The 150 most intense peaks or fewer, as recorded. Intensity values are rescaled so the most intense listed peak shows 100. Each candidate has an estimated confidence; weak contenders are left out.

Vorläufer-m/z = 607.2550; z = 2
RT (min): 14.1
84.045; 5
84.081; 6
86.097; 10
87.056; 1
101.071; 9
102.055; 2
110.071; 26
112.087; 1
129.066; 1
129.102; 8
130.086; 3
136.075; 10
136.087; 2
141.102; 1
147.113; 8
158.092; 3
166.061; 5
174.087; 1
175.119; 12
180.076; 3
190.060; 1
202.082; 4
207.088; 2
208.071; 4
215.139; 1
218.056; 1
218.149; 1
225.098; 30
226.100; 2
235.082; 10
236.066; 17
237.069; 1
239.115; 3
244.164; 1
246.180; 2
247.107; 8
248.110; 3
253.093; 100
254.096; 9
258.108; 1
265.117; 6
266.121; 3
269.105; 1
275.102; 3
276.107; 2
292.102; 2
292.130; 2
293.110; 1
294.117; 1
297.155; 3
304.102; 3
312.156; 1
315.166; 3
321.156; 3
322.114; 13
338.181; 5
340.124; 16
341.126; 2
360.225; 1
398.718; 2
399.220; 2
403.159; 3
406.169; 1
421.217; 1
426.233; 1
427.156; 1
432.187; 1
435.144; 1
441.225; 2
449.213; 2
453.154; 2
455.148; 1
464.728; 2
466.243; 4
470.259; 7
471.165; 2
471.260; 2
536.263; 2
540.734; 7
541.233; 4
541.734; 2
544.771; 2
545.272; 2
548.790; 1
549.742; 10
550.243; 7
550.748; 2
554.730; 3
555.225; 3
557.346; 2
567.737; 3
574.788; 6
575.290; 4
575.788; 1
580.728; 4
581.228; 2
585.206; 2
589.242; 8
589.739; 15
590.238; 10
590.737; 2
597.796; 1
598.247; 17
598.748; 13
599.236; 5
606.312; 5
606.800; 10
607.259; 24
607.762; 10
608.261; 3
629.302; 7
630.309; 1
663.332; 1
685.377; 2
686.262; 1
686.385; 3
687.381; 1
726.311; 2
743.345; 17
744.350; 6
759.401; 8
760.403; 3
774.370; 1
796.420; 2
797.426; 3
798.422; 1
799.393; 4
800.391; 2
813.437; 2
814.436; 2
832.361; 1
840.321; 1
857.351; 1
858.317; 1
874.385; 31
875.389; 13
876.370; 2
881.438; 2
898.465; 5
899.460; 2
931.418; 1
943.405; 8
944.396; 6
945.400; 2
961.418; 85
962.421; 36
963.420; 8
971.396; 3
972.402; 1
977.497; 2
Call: DHSMNYQYR (confidence 0.99)
Molecular formula: C51H72N16O17S
Calculated monoisotopic mass: 1212.4982 Da
Mass error: -2.3 ppm
Cleavages seen: 8 of 8
Protein's organism: Homo sapiens
Measured neutral mass: 1212.495 Da
Residues whose order the peaks leave open: none
Assignments:
84.045 → imm(Q-17)
87.056 → imm(N)
101.071 → imm(Q)
110.071 → imm(H)
112.087 → imm(R-17)
136.075 → imm(Y)
158.092 → y1-17
175.119 → y1
225.098 → a2
226.100 → a2 M+1
235.082 → b2-18
253.093 → b2
254.096 → b2 M+1
292.130 → int(YQ)
293.110 → b5^2
321.156 → y2-17
322.114 → b3-18
338.181 → y2
340.124 → b3
341.126 → b3 M+1
406.169 → int(NYQ)
449.213 → y3-17
453.154 → b4-18
466.243 → y3
471.165 → b4
540.734 → y8-18^2
541.233 → y8-18^2 M+1
541.734 → y8-18^2 M+2
549.742 → y8^2
550.243 → y8^2 M+1
550.748 → y8^2 M+2
585.206 → b5
598.247 → precursor-18^2
598.748 → precursor-18^2 M+1
607.259 → precursor^2
607.762 → precursor^2 M+1
608.261 → precursor^2 M+2
629.302 → y4
630.309 → y4 M+1
743.345 → y5
744.350 → y5 M+1
857.351 → y6-17
858.317 → b7-18
874.385 → y6
875.389 → y6 M+1
943.405 → y7-18
944.396 → y7-17
945.400 → y7-17 M+1
961.418 → y7
962.421 → y7 M+1
963.420 → y7 M+2

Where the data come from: organism=Homo sapiens. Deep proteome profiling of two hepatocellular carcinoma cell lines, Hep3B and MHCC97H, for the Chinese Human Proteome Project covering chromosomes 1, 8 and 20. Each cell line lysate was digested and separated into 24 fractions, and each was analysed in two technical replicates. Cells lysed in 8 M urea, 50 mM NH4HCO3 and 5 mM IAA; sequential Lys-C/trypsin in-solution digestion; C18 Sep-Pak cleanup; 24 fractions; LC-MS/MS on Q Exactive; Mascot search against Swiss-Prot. The sample: run type: fraction series; strain: Hep3B; material: cells; health: hepatocellular carcinoma; method: Q Exactive, data-dependent LC-MS/MS; fraction: fraction 18. Fragment ions were generated by HCD.